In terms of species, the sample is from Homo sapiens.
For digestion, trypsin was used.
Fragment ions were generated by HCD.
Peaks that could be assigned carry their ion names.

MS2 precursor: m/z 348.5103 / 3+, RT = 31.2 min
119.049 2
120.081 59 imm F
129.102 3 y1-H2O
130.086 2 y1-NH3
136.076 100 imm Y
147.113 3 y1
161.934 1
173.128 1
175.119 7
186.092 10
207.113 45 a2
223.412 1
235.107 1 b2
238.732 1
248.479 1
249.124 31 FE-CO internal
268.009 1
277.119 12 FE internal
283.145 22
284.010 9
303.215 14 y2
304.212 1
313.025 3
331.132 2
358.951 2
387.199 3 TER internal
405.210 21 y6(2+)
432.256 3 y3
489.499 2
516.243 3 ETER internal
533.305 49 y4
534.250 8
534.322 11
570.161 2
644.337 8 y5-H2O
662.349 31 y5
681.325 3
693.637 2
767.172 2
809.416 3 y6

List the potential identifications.
AYFETERK
Assignment confidence: 99%

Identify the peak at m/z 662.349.
m/z 662.349 is due to y5, that is, the last 5 residues (ETERK), charge 1+.

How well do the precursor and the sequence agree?
The error is +0.7 ppm, given a calculated m/z of 348.5101.